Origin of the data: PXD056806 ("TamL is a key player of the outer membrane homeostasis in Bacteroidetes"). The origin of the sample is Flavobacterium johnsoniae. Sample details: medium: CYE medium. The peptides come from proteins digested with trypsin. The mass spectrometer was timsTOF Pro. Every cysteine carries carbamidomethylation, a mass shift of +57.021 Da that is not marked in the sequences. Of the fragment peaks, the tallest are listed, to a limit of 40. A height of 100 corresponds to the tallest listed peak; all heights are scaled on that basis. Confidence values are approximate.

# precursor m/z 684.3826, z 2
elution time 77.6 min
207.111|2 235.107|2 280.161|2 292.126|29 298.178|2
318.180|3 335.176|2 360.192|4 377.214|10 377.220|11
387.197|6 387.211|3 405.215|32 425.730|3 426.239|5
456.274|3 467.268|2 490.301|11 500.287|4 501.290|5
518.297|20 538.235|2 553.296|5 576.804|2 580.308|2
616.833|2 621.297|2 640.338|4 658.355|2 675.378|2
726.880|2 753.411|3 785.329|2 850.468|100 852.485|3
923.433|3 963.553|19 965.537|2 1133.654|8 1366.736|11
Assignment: SFGLIPLSSVGYK
Estimated confidence: 99%
Modified residues: none; Theoretical neutral mass: 1366.7497 Da; Error: +0.7 ppm; Matched intensity: 82%; Bonds covered: 7 of 12; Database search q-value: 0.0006; Protein's organism: Flavobacterium johnsoniae; Measured neutral mass: 1366.751 Da; Cleavage: one end was not made by the enzyme
What each peak is: 553.296 (y5); 640.338 (y6); 753.411 (y7); 377.214 (y7(2+)); 850.468 (y8); 425.730 (y8(2+)); 963.553 (y9); 1133.654 (y11); 235.107 (b2); 292.126 (b3); 405.215 (b4); 518.297 (b5); 387.197 (b4-18); 500.287 (b5-18); 207.111 (a2); 377.220 (a4); 490.301 (a5); 675.378 (precursor-18(2+)); 298.178 (int PLS); 318.180 (int FGL)